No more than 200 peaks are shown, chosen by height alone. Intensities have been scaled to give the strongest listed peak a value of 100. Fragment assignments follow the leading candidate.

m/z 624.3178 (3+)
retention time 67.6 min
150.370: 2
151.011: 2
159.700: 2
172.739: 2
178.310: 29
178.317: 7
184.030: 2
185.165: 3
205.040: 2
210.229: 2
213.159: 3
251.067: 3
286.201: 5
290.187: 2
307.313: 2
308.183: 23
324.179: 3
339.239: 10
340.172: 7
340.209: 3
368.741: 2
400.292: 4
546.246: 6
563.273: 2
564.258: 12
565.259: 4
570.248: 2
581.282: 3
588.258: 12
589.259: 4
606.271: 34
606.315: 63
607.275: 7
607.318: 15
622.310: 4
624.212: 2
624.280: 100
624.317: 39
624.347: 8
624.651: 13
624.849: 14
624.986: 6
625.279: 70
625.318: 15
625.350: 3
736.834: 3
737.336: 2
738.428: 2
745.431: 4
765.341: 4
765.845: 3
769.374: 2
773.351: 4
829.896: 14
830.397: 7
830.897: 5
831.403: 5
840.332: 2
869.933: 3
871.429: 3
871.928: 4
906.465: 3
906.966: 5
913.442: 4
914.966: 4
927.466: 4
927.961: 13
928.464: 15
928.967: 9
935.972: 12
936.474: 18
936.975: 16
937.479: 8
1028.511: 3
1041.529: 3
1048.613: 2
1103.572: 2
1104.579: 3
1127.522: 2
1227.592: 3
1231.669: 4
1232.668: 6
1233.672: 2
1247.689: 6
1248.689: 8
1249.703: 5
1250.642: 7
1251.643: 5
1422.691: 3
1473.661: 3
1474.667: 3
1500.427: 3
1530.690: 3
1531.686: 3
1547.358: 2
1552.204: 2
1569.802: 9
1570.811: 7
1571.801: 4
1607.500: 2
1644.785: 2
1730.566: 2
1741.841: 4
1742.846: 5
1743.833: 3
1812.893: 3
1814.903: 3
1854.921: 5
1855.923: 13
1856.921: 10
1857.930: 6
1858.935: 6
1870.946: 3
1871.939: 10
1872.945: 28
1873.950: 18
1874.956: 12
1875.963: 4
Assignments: 185.165 a2, 213.159 b2, 400.292 c4, 563.273 y10-H2O^2+, 564.258 z10^2+, 622.310 z5, 624.317 precursor^3+, 624.651 precursor^3+ iso1, 624.986 precursor^3+ iso2, 736.834 z13^2+, 737.336 z13^2+ iso1, 745.431 c7, 765.341 z14^2+, 765.845 z14^2+ iso1, 769.374 z6, 773.351 y14^2+, 829.896 y15^2+, 830.397 y15^2+ iso1, 830.897 y15^2+ iso2, 831.403 y15^2+ iso3, 871.429 c16^2+, 871.928 c16^2+ iso1, 935.972 precursor^2+, 936.474 precursor^2+ iso1, 936.975 precursor^2+ iso2, 937.479 precursor^2+ iso3, 1103.572 c11, 1127.522 z10, 1227.592 z11+H, 1250.642 c12, 1251.643 c12 iso1, 1473.661 z13+H, 1474.667 z13+H iso1, 1530.690 z14+H, 1531.686 z14+H iso1, 1569.802 c14, 1570.811 c14 iso1, 1571.801 c14 iso2, 1741.841 c16, 1742.846 z16+H
Sequence: IVIGMDVAASEFYRDGK (almost certain)
Elemental formula: C83H131N21O26S; Backbone bonds with an ion: 8 of 16; Taxon: Homo sapiens; Measured neutral mass: 1869.932 Da; Residues the ladder does not order: I1-V2, M5-V7, A8-E11, Y13-R14, D15-G16

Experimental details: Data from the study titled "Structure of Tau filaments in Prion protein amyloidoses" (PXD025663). Source organism: Homo sapiens. Recorded for this sample: material: frontal cortex; clinical group: Alzheimer disease; extract: sarkosyl-insoluble Tau fraction. The peptides come from proteins digested with trypsin. Instrument used: Orbitrap Fusion Lumos. Fragmentation used: EThcD.